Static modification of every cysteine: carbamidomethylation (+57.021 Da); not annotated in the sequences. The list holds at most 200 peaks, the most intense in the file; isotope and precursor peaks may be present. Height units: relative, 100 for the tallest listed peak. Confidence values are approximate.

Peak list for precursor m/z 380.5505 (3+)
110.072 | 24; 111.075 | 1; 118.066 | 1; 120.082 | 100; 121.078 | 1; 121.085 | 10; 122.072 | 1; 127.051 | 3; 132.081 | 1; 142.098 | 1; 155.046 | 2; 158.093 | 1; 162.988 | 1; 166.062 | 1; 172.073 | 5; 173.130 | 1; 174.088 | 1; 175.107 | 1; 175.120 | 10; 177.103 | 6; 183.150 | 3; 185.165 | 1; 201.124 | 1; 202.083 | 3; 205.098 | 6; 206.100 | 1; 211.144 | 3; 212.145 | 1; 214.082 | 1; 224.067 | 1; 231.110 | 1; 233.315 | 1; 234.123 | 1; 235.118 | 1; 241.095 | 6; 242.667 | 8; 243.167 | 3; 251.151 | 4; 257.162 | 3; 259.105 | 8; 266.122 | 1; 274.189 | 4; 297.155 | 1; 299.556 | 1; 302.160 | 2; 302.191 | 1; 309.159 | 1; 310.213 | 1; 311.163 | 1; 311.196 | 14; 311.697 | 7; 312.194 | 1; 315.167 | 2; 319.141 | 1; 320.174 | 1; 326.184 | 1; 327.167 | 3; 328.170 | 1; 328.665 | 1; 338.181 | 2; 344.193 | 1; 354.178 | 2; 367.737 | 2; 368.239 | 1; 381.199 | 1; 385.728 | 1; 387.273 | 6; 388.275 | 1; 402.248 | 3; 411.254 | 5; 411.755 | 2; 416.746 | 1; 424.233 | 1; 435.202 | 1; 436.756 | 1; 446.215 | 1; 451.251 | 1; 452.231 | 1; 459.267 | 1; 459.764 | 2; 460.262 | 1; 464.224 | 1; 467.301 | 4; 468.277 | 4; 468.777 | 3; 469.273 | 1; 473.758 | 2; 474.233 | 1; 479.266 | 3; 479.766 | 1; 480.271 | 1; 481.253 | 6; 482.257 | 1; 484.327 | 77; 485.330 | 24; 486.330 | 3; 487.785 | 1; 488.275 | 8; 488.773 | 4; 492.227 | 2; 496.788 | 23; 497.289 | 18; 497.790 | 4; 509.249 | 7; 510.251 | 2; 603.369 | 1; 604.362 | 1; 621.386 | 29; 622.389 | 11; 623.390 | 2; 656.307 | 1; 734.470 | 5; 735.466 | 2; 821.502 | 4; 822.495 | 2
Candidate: FGNSLHPIVR
Confidence in the match: 99%
Modifications: none; Formula: C52H82N16O13; Calculated mass: 1138.6247 Da; Error: +4.3 ppm; Bonds covered: 9 of 9; Source protein: Olfactory receptor 51E2 (OR51E2, Q9H255); Protein positions: 263-272; Precursor neutral mass: 1138.630 Da
Labelled peaks: [(175.120, "y1"), (274.189, "y2"), (387.273, "y3"), (484.327, "y4"), (242.667, "y4(2+)"), (621.386, "y5"), (311.196, "y5(2+)"), (734.470, "y6"), (367.737, "y6(2+)"), (821.502, "y7"), (411.254, "y7(2+)"), (468.277, "y8(2+)"), (496.788, "y9(2+)"), (205.098, "b2"), (319.141, "b3"), (328.665, "b6(2+)"), (158.093, "y1-17"), (257.162, "y2-17"), (467.301, "y4-17"), (604.362, "y5-17"), (402.248, "y7-18(2+)"), (459.267, "y8-18(2+)"), (459.764, "y8-17(2+)"), (487.785, "y9-18(2+)"), (488.275, "y9-17(2+)"), (177.103, "a2"), (172.073, "internal GN"), (173.130, "internal SL-28"), (174.088, "internal NS-28"), (183.150, "internal PI-28"), (201.124, "internal SL"), (202.083, "internal NS"), (211.144, "internal PI"), (235.118, "internal HP"), (241.095, "internal GNS-18"), (251.151, "internal LH"), (259.105, "internal GNS"), (297.155, "internal NSL-18"), (310.213, "internal PIV"), (315.167, "internal NSL"), (320.174, "internal SLH-18"), (338.181, "internal SLH"), (110.072, "imm. H"), (120.082, "imm. F"), (111.075, "imm. H 13C"), (121.085, "imm. F 13C"), (206.100, "b2 13C"), (243.167, "y4(2+) 13C"), (311.697, "y5(2+) 13C"), (368.239, "y6(2+) 13C"), (388.275, "y3 13C"), (411.755, "y7(2+) 13C"), (460.262, "y8-17(2+) 13C"), (468.777, "y8(2+) 13C"), (485.330, "y4 13C"), (486.330, "y4 13C2"), (488.773, "y9-17(2+) 13C"), (497.289, "y9(2+) 13C"), (497.790, "y9(2+) 13C2"), (622.389, "y5 13C"), (623.390, "y5 13C2")]

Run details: Sample origin: Homo sapiens. Digest: trypsin. Acquired with HCD fragmentation.